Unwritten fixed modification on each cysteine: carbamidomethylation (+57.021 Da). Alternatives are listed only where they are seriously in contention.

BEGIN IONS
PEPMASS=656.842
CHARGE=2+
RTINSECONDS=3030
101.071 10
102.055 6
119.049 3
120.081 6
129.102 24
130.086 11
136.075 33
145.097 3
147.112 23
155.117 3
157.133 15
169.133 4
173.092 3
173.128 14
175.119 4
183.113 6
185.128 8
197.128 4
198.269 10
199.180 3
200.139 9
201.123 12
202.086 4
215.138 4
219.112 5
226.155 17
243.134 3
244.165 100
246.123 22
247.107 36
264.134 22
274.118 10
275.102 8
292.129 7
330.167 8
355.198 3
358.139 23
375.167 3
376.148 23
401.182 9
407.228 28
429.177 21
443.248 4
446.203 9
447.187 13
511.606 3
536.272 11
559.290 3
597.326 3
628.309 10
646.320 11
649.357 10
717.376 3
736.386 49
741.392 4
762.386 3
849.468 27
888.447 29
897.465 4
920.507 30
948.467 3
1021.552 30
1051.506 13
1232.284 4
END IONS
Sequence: QYTALSIEYPK
Confidence: 99%
Modifications: none
Elemental formula: C61H93N13O19
Monoisotopic mass: 1311.6711 Da
Share of listed intensity explained: 75%
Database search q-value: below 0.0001
From protein: ATP synthase subunit d, mitochondrial (G4LYX7)
Organism: Schistosoma mansoni
Precursor neutral mass: 1311.669 Da
Interpreted peaks: 101.071 [a1], 102.055 [E immonium], 129.102 [y1-H2O], 130.086 [y1-NH3], 136.075 [Y immonium], 145.097 [internal TA-CO], 147.112 [y1], 157.133 [internal AL-CO], 173.092 [internal TA], 173.128 [internal LS-CO], 183.113 [internal LS-H2O], 185.128 [internal AL], 201.123 [internal LS], 215.138 [internal IE-CO], 226.155 [y2-H2O], 243.134 [internal IE], 244.165 [y2], 264.134 [a2], 274.118 [b2-H2O], 275.102 [b2-NH3], 292.129 [b2], 330.167 [internal SIE], 375.167 [b3-H2O], 376.148 [b3-NH3], 407.228 [y3], 443.248 [internal LSIE], 446.203 [b4-H2O], 447.187 [b4-NH3], 536.272 [y4], 559.290 [b5-H2O], 646.320 [b6-H2O], 649.357 [y5], 736.386 [y6], 849.468 [y7], 888.447 [b8-H2O], 920.507 [y8], 1021.552 [y9], 1051.506 [b9-H2O]

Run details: Origin (species): Schistosoma mansoni. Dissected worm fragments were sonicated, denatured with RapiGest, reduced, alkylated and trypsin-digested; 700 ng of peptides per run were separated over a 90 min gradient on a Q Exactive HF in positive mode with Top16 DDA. Conditions of this sample: material: esophageal fragment of adult worm; time: adult, 45 days after mouse infection. The digesting enzyme was trypsin. MS instrument: Q Exactive HF.